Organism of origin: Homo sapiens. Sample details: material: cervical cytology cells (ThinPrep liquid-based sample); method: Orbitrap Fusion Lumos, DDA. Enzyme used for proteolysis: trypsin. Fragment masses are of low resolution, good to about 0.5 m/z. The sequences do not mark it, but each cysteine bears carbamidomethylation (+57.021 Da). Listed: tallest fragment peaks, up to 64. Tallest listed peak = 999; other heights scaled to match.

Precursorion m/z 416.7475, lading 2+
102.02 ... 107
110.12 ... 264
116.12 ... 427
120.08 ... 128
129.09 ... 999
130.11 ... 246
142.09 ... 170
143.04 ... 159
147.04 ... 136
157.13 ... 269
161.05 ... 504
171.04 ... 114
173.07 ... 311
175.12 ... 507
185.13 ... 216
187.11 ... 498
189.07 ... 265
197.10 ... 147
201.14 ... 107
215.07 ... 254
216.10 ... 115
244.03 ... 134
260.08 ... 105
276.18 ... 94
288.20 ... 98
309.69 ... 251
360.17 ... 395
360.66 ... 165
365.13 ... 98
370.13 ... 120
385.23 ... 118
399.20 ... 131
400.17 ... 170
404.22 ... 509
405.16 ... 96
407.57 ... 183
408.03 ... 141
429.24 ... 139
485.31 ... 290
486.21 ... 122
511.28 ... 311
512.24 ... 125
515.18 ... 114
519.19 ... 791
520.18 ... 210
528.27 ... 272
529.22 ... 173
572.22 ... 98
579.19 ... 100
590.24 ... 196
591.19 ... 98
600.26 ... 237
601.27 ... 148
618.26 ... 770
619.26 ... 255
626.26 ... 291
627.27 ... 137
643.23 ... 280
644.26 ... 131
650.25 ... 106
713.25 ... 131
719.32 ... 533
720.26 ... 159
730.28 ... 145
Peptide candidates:
1. LTVDKSR[Methyl] (good)
2. LTVDK[Methyl]SR (speculative)
Mods: methylation on R7
Monoisotopic mass: 831.4814 Da
Error: -1.2 ppm
Intensity explained: 40%
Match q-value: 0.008
Precursor neutral mass: 831.480 Da
Explained peaks, taking the likeliest candidate:
171.04: y1-H2O
187.11: a2
189.07: y1
197.10: b2-H2O
215.07: b2
260.08: y4^2
276.18: y2
309.69: y5^2
360.17: y6^2
404.22: y3
405.16: y3 M+1
429.24: b4
519.19: y4
520.18: y4 M+1
600.26: y5-H2O
618.26: y5
619.26: y5 M+1
626.26: b6-H2O
719.32: y6
720.26: y6 M+1